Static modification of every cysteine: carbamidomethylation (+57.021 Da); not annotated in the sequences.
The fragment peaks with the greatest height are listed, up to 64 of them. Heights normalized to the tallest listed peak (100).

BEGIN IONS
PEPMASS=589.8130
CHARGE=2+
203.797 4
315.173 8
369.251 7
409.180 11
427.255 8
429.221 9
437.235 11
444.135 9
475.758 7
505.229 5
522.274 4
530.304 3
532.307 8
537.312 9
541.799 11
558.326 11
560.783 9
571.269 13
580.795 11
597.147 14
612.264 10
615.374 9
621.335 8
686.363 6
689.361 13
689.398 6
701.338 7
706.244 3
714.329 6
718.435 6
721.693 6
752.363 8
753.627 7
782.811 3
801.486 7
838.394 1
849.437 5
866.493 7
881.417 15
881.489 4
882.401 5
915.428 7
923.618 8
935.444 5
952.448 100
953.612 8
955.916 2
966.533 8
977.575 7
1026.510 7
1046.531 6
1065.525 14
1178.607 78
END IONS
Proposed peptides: {"LLAEMK[+86.0368]MEK": "65%", "LLAEMKMEK[+86.0368]": "25%"}
The fragments leave the site open.
From protein: Quinone oxidoreductase-like protein 1 (Cryzl1, Q921W4) | Protein's organism: Mus musculus | Observed mass: 1177.611 Da
Fragment ions under the best match:
427.26  b4+
580.80  parent-H2O++
621.34  y4+
752.36  y5+
881.42  y6+
952.45  y7+
1065.53  y8+

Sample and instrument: Derived from Mus musculus. Digestion was done with trypsin. Acquisition was done on timsTOF Pro. Peaks come from MaxQuant's processed lists, in which most multiply charged fragments are given as 1+.